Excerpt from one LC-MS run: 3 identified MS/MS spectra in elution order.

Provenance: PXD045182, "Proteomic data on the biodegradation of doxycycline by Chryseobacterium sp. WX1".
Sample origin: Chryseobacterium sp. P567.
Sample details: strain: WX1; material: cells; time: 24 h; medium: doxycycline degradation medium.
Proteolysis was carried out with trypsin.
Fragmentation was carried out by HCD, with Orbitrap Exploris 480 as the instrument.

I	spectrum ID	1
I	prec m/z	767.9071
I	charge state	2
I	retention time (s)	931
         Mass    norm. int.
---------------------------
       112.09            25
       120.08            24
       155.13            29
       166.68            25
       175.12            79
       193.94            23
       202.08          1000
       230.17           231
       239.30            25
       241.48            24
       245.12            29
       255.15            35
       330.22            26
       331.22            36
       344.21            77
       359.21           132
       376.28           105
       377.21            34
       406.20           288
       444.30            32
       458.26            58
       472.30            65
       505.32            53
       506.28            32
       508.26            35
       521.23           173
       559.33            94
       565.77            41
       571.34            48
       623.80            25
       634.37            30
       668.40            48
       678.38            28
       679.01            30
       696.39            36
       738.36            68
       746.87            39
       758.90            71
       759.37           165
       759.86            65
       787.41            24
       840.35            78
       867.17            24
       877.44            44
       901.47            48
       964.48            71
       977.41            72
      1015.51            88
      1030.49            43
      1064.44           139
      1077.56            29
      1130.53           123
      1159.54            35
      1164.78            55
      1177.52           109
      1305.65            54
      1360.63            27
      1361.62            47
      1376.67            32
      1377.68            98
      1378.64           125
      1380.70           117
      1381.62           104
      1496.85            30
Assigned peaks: 376.28 y1 +K(tmt), 505.32 y2 +E, 634.37 y3 +E, 877.44 y5 +EN, 964.48 y6 +S, 1077.56 y7 +L, 344.21 b1 +(tmt)-N, 458.26 b2 +N, 571.34 b3 +L, 787.41 b5 +SE, 901.47 b6 +N, 1030.49 b7 +E, 1159.54 b8 +E, 758.90 prec-H2O²⁺, 230.17 whole tag
Potential peptides: {"(tmt)-NNLSENEEK(tmt)": "strong"}
Molecular formula: C58[13C]8H109N15[15N]2O24 | Calculated mass: 1533.8040 Da | Matched intensity: 19%

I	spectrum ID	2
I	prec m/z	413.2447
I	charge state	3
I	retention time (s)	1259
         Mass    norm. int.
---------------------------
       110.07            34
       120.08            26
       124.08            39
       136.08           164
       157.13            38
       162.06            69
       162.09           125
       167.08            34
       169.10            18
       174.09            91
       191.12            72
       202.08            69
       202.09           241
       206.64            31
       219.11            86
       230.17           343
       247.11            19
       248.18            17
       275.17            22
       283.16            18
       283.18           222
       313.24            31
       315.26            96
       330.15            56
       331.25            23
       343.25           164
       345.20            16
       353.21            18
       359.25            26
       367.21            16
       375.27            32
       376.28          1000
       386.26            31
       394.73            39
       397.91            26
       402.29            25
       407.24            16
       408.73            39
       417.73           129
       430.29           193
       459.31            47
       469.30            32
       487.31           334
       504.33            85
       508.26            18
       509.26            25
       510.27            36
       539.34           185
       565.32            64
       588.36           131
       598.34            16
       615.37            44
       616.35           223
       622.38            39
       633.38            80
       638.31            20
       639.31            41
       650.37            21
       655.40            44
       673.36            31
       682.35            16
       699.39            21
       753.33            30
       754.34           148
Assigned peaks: 376.28 y1 +K(tmt), 539.34 y2 +Y, 622.38 y3 +T(-h2o), 343.25 b1 +(tmt)-I, 430.29 b2 +S, 487.31 b3 +G, 616.35 b4 +E, 699.39 b5 +T(-h2o), 359.25 y1-NH3, 367.21 y4-H2O²⁺, 469.30 b3-H2O, 598.34 b4-H2O, 315.26 a1, 402.29 a2, 459.31 a3, 588.36 a4, 407.24 prec-H2O³⁺, 219.11 internal T(-h2o)Y-CO, 247.11 internal T(-h2o)Y, 136.08 imm(Y), 230.17 whole tag
Potential peptides: {"(tmt)-ISGET(-h2o)YK(tmt)": "strong"}
Molecular formula: C51[13C]8H94N10[15N]2O16 | Calculated mass: 1236.7120 Da | Matched intensity: 58%

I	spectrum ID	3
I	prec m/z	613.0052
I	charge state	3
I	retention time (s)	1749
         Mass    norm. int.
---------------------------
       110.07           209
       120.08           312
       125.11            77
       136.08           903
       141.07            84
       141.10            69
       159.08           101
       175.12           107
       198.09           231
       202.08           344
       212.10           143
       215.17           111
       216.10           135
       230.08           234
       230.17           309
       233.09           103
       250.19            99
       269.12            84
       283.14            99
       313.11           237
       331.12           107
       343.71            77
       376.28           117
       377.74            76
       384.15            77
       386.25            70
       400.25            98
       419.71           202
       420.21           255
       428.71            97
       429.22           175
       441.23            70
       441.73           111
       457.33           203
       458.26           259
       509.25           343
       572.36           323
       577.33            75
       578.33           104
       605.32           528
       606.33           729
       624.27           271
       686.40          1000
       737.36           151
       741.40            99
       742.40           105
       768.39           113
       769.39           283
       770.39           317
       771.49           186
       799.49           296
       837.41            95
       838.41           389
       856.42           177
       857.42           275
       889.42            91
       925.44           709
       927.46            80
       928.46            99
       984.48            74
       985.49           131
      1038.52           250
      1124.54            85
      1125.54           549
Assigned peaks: 175.12 y1 +R, 509.25 y4 +YNG, 624.27 y5 +D, 737.36 y6 +I, 838.41 y7 +T, 419.71 y7²⁺, 925.44 y8 +S, 1038.52 y9 +I, 457.33 b2 +K(tmt)V, 572.36 b3 +D, 686.40 b4 +N, 343.71 b4²⁺, 799.49 b5 +I, 400.25 b5²⁺, 771.49 a5, 136.08 imm(Y), 230.17 whole tag
Potential peptides: {"K(tmt)VDNIISTIDYNGR": "very strong"}
Molecular formula: C77[13C]4H134N21[15N]O26 | Calculated mass: 1835.9944 Da | Matched intensity: 42%